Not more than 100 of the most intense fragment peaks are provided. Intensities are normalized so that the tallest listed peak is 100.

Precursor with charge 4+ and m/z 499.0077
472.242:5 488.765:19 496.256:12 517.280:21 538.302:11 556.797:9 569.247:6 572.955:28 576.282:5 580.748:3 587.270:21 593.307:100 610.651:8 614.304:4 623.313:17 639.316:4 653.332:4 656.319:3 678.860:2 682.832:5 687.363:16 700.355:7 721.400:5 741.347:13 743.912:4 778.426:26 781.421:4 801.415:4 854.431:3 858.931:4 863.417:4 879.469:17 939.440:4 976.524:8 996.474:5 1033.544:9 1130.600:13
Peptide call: YIDDLKDPGPTGKPYSAR - high
Modifications: none
Formula: C89H137N23O29
Explained intensity: 81%
Bond coverage: 14 of 17
Observed mass: 1992.002 Da
Residues the ladder does not order: Y15-R18
Fragment assignments:
mz,ion
496.256,y4
593.307,y5
721.400,y6
778.426,y7
879.469,y8
976.524,y9
488.765,y9++
1033.544,y10
517.280,y10++
1130.600,y11
623.313,y12++
687.363,y13++
743.912,y14++
801.415,y15++
858.931,y16++
572.955,y16+++
610.651,y17+++
863.417,b7
576.282,y5-NH3
556.797,y11-H2O++
614.304,y12-H2O++
678.860,y13-NH3++
472.242,int DDLK
538.302,int PGPTGK

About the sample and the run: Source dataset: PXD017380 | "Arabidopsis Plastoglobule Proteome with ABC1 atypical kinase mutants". Organism: Arabidopsis thaliana. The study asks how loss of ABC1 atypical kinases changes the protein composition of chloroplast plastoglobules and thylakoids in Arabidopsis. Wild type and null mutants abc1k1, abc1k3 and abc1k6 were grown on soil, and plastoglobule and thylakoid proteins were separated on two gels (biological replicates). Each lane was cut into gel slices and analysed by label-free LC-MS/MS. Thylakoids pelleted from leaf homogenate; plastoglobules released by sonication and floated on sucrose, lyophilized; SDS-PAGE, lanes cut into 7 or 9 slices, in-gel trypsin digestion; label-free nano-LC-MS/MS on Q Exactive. Enzyme: trypsin. Recorded on Q Exactive.